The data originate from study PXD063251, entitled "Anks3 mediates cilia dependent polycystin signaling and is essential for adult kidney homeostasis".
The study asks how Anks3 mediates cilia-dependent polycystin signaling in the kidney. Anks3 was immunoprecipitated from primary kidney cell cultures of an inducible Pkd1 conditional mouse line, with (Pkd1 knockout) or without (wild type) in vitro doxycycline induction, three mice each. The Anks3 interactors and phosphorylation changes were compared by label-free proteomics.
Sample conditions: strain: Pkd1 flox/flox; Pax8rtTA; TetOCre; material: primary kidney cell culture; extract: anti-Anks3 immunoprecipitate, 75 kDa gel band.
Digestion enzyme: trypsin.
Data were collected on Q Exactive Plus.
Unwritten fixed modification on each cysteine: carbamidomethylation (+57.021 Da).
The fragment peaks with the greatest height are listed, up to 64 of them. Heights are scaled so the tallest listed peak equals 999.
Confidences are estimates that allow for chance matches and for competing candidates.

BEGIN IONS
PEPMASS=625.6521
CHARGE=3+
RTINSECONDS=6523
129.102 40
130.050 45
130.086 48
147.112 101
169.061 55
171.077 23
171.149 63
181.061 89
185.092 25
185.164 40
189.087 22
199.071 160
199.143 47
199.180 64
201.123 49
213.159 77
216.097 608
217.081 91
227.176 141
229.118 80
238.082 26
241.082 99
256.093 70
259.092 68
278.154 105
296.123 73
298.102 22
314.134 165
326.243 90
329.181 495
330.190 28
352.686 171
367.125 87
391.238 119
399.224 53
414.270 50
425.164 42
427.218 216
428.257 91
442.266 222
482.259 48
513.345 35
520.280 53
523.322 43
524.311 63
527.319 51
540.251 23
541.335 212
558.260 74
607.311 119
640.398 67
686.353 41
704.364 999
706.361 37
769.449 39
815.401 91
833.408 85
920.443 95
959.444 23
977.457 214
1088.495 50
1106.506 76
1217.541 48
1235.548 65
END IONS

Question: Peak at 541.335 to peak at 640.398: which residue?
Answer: Gap: 99.063 | Match: valine (V) | Residue mass: 99.068

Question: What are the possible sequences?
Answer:
#1 SQLIVVEEGSEPSELMK (99%)

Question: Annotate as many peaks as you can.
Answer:
  129.102 y_1-H2O
  130.086 y_1-NH3
  147.112 y_1
  171.149 int VV-CO
  185.092 int PS
  185.164 int IV-CO
  189.087 int SE-CO
  199.071 b_2-NH3
  199.143 int VV
  199.180 int LI-CO
  201.123 int VE-CO
  213.159 int IV
  216.097 b_2
  217.081 int SE
  227.176 int LI
  229.118 int VE
  241.082 int EE-H2O
  259.092 int EE
  278.154 y_2
  296.123 int SEP-H2O
  314.134 int SEP
  326.243 int LIV
  329.181 b_3
  352.686 y_6^2
  391.238 y_3
  414.270 a_4
  427.218 int PSEL
  442.266 b_4
  520.280 y_4
  523.322 b_5-H2O
  524.311 b_5-NH3
  541.335 b_5
  558.260 int PSELM
  607.311 y_5
  640.398 b_6
  686.353 y_6-H2O
  704.364 y_6
  769.449 b_7
  815.401 y_7-H2O
  833.408 y_7
  920.443 y_8
  959.444 y_9-H2O
  977.457 y_9
  1088.495 y_10-H2O
  1106.506 y_10
  1217.541 y_11-H2O
  1235.548 y_11